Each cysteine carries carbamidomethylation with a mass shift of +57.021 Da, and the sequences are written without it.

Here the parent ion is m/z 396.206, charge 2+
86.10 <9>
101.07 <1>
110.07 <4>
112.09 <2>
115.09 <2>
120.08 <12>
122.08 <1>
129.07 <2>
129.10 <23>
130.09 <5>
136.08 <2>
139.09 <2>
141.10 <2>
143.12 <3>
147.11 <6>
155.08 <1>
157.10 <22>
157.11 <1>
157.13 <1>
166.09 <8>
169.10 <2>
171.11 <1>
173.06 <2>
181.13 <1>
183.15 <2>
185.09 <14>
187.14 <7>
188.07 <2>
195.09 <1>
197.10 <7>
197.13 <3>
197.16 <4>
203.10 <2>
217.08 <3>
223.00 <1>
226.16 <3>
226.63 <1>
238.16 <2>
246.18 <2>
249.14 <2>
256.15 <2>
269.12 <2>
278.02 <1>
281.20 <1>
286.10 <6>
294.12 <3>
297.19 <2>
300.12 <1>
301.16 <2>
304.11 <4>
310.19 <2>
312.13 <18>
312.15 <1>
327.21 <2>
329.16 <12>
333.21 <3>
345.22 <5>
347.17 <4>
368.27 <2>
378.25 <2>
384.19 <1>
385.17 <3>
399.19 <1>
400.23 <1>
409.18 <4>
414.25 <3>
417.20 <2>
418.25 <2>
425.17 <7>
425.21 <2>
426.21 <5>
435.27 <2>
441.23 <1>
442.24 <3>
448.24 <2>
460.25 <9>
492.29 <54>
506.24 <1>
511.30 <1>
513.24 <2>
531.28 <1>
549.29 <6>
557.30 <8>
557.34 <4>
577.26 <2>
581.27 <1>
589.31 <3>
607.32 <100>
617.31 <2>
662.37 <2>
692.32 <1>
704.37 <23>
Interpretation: SPDGRFL (0.60) or SPDGRIF (0.25)
The fragments do not clearly separate these candidates.
Precursor neutral mass: 790.397 Da
Peak assignments under the best match: L/I immonium 86.10, R-NH3 immonium 112.09, F immonium 120.08, a2 157.10, internal DG 173.06, b2 185.09, b3 300.12, internal DGR 329.16, y3-NH3 418.25, internal PDGR 426.21, y3 435.27, y4 492.29, b5 513.24, y5-H2O 589.31, y5 607.32, y6 704.37

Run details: Species: Caenorhabditis elegans. Recorded for this sample: strain: syp-4::ha(ie29); gfp::cosa-1(meIs8); genotype: HA-tagged SYP-4, GFP-tagged COSA-1; material: meiotic nuclei from germline; time: young adult (48 hours after L1); medium: peptone-enriched nematode growth medium with E. coli OP50; treatment: bait: anti-HA antibody (SYP-4::HA); extract: anti-HA immunoprecipitation, in-gel digestion. Digestion enzyme: chymotrypsin.